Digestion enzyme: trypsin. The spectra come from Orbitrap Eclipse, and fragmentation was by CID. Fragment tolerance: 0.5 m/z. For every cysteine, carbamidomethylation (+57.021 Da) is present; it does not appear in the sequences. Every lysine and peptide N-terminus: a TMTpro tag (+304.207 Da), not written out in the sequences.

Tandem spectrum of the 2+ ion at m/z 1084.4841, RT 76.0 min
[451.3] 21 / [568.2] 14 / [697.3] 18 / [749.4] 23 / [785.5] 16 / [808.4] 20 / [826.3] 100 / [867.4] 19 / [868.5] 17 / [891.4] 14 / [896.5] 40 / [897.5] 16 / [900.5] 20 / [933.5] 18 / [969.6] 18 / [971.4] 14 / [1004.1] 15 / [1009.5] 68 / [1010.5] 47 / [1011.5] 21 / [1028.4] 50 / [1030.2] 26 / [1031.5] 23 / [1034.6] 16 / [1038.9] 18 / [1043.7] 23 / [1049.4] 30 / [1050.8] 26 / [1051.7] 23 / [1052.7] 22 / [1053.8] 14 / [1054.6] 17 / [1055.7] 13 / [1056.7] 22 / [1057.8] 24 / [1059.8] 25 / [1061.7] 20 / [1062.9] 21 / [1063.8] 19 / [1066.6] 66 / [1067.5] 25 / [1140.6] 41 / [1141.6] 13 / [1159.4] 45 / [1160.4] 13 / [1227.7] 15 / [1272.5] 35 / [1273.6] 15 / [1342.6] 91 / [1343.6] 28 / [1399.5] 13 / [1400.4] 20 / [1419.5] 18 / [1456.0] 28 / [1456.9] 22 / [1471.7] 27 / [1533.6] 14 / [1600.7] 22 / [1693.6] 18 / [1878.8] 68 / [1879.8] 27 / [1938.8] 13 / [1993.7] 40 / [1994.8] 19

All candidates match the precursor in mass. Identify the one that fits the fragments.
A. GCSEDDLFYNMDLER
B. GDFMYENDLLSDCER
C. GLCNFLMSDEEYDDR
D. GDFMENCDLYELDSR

Answer: C
Totals of matched b and y ions: 1 for A, 1 for B, 19 for C and 3 for D.

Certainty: firm
Explained peaks: y4 = 568.2 | y5 = 697.3 | b4 = 749.4 | y6-H2O = 808.4 | y6 = 826.3 | b5 = 896.5 | b5 isotope = 897.5 | b6 = 1009.5 | b6 isotope = 1010.5 | y8 = 1028.4 | b7 = 1140.6 | b7 isotope = 1141.6 | y9 = 1159.4 | y9 isotope = 1160.4 | b8 = 1227.7 | y10 = 1272.5 | y10 isotope = 1273.6 | b9 = 1342.6 | b9 isotope = 1343.6 | y11 = 1419.5 | b10 = 1471.7 | y12 = 1533.6 | b11 = 1600.7 | y13 = 1693.6 | b13 = 1878.8 | b13 isotope = 1879.8 | b14 = 1993.7 | b14 isotope = 1994.8